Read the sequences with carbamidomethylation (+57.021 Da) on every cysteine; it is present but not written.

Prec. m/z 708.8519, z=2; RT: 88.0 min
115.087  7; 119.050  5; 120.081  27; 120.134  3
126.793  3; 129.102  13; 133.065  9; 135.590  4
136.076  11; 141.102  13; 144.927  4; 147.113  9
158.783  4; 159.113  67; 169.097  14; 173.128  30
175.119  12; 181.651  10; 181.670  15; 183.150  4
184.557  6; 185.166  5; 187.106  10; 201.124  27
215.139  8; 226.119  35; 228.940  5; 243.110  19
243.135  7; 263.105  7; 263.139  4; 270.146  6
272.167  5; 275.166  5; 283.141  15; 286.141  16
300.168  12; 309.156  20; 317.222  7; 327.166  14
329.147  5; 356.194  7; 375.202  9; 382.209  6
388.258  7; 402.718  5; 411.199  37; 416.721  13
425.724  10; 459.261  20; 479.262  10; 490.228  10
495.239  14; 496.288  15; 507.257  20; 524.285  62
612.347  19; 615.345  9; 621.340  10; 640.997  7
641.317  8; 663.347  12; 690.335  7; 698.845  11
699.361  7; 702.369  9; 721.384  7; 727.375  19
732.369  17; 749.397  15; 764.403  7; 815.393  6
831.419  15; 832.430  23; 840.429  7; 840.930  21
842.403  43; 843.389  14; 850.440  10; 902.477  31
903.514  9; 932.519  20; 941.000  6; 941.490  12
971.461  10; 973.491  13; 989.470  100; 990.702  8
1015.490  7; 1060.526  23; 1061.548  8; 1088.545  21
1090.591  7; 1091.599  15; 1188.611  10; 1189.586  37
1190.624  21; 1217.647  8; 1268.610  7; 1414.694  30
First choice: DLGASAAELVDEAR
Confidence in the match: 0.90
Share of listed intensity explained: 9%; Cleavages seen: 8 of 13; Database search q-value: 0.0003; Protein: Putative antitoxin VapB12 (vapB12, P9WJ53); Species: Mycobacterium tuberculosis; Stretches of unproven order: D1-G3, L9-V10, E12-A13
Labelled peaks:
- y(1) +R, 175.119
- y(3) +EA, 375.202
- y(4) +D, 490.228
- y(6) +LV, 702.369
- y(7) +E, 831.419
- y(9) +AA, 973.491
- y(10) +S, 1060.526
- b(3) +DLG, 286.141
- a(2), 201.124

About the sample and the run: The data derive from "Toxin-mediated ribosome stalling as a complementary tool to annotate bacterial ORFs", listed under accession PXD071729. The sample derives from Mycobacterium tuberculosis H37Rv. The proteins were cleaved with trypsin. Instrument of acquisition: Orbitrap Eclipse.